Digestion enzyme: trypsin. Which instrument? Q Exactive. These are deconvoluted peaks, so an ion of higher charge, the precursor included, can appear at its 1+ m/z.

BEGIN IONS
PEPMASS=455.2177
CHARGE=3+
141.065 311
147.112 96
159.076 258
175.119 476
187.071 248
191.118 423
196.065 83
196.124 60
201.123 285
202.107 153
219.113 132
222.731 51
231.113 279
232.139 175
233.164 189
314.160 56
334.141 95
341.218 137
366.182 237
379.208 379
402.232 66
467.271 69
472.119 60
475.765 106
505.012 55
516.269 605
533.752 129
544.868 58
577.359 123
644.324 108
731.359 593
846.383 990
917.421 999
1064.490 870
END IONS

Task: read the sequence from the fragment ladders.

For the precursor at m/z 455.2177 in charge state 3+, the neutral mass is 1362.631 Da.

Series: y; read from: C-terminus; start: water plus a proton (19.018):
y1 175.119: +156.101 = R
y2 232.139: +57.020 = G
y3 379.208: +147.069 = F
y4 516.269: +137.061 = H
y5 644.324: +128.055 = Q
y6 731.359: +87.035 = S
y7 846.383: +115.024 = D
y8 917.421: +71.038 = A
y9 1064.490: +147.069 = F
The last y ion falls 299.15 short of MH+, which corresponds to a gap consistent with L/I + W

That gives [299.15 Da]FADSQHFGR; these steps do not settle the rest.

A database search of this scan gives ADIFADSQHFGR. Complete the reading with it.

299.15 Da is ADI, whose residues add up to 299.148.
Total: 1362.632 Da calculated, 1362.631 Da from the precursor.

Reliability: very strong, 99%
Peak identities: 917.421 [y8]; 846.383 [y7]; 1064.490 [y9]; 516.269 [y4]; 731.359 [y6]; 175.119 [y1]; 191.118 [int. FA-CO]; 379.208 [y3]; 159.076 [a2]; 187.071 [b2]; 366.182 [y6^2+]; 232.139 [y2]; 219.113 [int. FA]; 644.324 [y5]; 334.141 [int. FAD]